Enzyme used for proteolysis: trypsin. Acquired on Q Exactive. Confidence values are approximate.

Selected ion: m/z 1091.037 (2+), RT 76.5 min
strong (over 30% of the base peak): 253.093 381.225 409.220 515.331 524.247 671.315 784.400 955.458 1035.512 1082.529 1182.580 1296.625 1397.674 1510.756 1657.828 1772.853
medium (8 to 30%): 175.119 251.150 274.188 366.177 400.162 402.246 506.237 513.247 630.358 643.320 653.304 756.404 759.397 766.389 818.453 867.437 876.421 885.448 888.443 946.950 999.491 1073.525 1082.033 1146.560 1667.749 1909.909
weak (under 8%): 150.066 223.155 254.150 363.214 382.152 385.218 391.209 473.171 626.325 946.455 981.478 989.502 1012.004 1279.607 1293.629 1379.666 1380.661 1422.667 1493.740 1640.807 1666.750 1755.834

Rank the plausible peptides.
GTLHDFLTNFFEEDLQVR (confidence 99%)

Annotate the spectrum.
- 175.119: y1
- 223.155: int LH-CO
- 251.150: int LH
- 253.093: int HD
- 254.150: b3-H2O
- 274.188: y2
- 366.177: int LHD
- 381.225: a4
- 385.218: y3-NH3
- 391.209: b4-H2O
- 400.162: int HDF
- 402.246: y3
- 409.220: b4
- 506.237: b5-H2O
- 513.247: int LHDF
- 515.331: y4
- 524.247: b5
- 630.358: y5
- 643.320: a6
- 653.304: b6-H2O
- 671.315: b6
- 756.404: a7
- 759.397: y6
- 766.389: b7-H2O
- 784.400: b7
- 867.437: b8-H2O
- 885.448: b8
- 888.443: y7
- 946.455: y15-H2O++
- 946.950: y15-NH3++
- 955.458: y15++
- 981.478: b9-H2O
- 999.491: b9
- 1012.004: y16++
- 1035.512: y8
- 1082.033: precursor-H2O++
- 1082.529: precursor-NH3++
- 1146.560: b10
- 1182.580: y9
- 1279.607: y10-NH3
- 1293.629: b11
- 1296.625: y10
- 1379.666: y11-H2O
- 1380.661: y11-H2O iso1
- 1397.674: y11
- 1422.667: b12
- 1493.740: y12-NH3
- 1510.756: y12
- 1640.807: y13-NH3
- 1657.828: y13
- 1666.750: b14
- 1667.749: b14 iso1
- 1755.834: y14-NH3
- 1772.853: y14
- 1909.909: y15

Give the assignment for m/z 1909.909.
That peak, m/z 1909.909, is y15: the last 15 residues (HDFLTNFFEEDLQVR), charge 1+.

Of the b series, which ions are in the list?
b4, b5, b6, b7, b8, b9, b10, b11, b12 and b14.